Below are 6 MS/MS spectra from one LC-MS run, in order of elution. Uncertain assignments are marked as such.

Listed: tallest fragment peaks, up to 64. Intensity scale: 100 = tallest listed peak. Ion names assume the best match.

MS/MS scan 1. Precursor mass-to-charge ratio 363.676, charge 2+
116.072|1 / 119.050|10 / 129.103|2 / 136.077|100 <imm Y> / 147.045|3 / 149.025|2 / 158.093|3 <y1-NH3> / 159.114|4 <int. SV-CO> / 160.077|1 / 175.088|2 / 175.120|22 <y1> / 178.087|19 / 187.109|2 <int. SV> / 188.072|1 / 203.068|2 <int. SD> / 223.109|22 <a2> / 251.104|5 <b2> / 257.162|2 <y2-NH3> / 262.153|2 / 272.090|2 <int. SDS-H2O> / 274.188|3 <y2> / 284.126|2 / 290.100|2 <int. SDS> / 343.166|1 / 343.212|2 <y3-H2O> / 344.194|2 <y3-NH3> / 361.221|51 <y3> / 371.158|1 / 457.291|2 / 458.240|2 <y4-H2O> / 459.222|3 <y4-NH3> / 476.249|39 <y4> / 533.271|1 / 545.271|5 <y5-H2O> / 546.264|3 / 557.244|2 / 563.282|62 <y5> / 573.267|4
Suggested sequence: YSDSVR
Chance of being right: 99%
Bond coverage: 5 of 5

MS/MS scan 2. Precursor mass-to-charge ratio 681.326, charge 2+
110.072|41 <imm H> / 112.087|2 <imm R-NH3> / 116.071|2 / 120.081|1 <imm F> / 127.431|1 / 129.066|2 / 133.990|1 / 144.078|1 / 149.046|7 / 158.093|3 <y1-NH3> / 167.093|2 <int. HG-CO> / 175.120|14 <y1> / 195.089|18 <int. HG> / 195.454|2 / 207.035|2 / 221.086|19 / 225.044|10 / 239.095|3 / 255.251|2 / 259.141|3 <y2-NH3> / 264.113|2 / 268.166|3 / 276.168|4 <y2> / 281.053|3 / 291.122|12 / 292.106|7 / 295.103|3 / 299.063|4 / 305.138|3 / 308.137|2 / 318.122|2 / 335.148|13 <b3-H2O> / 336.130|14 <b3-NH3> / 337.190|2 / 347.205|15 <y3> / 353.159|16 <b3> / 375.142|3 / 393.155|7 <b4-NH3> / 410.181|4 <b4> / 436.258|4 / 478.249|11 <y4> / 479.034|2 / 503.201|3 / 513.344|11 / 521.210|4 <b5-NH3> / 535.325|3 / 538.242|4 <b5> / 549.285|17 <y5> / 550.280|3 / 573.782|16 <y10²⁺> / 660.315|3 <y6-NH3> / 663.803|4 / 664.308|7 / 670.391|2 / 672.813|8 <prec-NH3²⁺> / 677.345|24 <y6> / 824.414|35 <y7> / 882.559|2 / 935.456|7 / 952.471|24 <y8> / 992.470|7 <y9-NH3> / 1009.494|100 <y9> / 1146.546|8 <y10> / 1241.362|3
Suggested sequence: TNHGQFQAMATR
Chance of being right: 99%
Bond coverage: 10 of 11

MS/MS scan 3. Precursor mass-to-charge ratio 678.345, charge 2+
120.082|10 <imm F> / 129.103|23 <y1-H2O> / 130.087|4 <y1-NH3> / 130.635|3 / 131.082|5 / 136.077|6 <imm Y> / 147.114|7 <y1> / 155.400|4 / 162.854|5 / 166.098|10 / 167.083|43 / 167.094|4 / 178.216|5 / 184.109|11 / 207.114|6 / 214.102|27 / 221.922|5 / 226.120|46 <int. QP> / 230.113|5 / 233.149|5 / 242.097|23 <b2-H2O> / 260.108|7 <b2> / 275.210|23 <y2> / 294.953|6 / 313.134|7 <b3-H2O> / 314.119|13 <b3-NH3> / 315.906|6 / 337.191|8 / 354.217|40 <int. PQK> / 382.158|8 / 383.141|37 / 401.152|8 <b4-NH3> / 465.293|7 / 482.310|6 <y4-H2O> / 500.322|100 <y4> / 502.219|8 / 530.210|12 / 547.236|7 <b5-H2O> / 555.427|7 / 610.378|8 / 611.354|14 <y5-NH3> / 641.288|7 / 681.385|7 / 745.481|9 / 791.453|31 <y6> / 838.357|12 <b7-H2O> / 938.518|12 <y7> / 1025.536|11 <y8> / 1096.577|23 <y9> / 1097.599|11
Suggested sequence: QMASFYQPQKK
Chance of being right: 99%
Bond coverage: 7 of 10

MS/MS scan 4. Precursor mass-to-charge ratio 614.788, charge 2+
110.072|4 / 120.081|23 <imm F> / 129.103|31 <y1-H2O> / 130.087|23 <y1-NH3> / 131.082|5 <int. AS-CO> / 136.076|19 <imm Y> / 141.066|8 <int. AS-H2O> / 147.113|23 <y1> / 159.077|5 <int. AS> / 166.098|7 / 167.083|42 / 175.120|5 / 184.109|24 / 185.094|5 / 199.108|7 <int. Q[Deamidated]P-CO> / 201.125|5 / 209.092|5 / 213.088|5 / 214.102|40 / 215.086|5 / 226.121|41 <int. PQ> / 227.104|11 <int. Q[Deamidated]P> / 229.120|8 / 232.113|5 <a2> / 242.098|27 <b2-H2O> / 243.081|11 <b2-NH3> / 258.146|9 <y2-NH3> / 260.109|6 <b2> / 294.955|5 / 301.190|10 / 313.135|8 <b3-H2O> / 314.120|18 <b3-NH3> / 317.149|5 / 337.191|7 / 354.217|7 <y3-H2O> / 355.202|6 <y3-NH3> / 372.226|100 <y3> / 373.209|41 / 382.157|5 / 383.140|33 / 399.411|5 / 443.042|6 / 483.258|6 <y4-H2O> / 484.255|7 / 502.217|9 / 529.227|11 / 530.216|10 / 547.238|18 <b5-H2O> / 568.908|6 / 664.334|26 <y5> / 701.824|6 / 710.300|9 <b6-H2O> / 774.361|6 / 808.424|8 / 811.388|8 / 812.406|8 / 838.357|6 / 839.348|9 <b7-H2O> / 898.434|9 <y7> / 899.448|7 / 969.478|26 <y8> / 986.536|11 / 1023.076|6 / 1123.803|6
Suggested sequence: QMASFYQ[Deamidated]PQK
Chance of being right: 60%
Close rivals: QMASFYQPQ[Deamidated]K (35%)

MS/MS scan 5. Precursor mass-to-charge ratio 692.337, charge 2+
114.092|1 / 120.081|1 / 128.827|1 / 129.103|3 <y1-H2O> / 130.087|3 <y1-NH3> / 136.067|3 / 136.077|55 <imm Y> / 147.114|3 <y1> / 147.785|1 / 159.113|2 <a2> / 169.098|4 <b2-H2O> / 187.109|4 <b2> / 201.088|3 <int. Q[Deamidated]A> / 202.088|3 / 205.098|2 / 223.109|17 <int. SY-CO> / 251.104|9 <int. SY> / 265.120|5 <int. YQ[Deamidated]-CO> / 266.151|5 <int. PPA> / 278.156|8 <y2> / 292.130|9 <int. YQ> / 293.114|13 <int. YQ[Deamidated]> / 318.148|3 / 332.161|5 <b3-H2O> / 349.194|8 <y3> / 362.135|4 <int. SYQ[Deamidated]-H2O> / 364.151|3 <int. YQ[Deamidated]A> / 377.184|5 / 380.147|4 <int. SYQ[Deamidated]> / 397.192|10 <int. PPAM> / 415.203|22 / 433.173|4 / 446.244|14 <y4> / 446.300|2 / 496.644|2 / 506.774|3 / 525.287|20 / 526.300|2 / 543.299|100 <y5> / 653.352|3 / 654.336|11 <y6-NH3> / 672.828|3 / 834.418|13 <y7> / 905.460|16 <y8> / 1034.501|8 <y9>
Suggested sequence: VSYQ[Deamidated]AYQPPAMK
Chance of being right: 99%
Bond coverage: 9 of 11

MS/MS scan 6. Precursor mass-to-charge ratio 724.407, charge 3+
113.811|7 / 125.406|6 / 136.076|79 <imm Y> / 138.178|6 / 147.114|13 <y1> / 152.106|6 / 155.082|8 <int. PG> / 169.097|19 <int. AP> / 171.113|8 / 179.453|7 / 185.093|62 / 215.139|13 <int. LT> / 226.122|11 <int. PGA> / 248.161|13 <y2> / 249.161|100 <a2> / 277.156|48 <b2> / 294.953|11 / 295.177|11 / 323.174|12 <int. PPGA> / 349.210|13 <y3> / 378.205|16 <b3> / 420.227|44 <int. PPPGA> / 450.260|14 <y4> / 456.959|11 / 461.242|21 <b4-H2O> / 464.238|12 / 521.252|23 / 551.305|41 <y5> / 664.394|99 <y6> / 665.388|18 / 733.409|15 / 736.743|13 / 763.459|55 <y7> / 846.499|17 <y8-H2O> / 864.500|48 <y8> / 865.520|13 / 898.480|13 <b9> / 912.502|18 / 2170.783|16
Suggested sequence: YLTTPPPGAPALQTVITTTTK
Chance of being right: 99%
Bond coverage: 11 of 20

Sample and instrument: The biological material was derived from Homo sapiens. Digestion of the proteins employed trypsin. Spectra were acquired by HCD fragmentation.